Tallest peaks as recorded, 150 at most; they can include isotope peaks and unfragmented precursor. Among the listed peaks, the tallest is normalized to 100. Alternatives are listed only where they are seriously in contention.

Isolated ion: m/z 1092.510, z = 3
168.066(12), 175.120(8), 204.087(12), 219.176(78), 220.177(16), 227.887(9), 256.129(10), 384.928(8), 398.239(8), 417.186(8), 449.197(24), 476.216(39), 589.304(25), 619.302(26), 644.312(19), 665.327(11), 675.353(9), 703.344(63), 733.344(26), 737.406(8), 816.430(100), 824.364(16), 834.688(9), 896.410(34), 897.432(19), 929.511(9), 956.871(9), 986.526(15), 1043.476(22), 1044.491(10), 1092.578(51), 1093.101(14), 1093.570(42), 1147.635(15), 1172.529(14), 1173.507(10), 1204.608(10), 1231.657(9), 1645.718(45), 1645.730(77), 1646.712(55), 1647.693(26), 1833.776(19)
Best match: (+26.02)-TAGYGINILGMDPLSTPFDNEFYNGLC(+57.02)NR (high)
Modified residues: an acetaldehyde adduct on the N-terminus and carbamidomethylation on C27; Calculated mass: 3274.5063 Da; Share of listed intensity explained: 52%; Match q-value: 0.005; Protein match: Complement component C9 (C9, P02748)
Fragment matches: 175.120 is y1, 256.129 is b3, 398.239 is internal-GINI, 449.197 is y3, 476.216 is b5, 589.304 is b6, 619.302 is y5, 675.353 is a7, 703.344 is b7, 733.344 is y6, 816.430 is b8, 896.410 is y7, 929.511 is b9, 986.526 is b10, 1043.476 is y8, 1172.529 is y9, 1645.718 is y13, 1646.712 is y13 13C, 1833.776 is y15

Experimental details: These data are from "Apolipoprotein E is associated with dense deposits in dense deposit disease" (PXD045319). The analysed material came from Homo sapiens. Recorded for this sample: material: laser-microdissected glomeruli (FFPE kidney biopsy); clinical group: dense deposit disease. Enzyme: trypsin.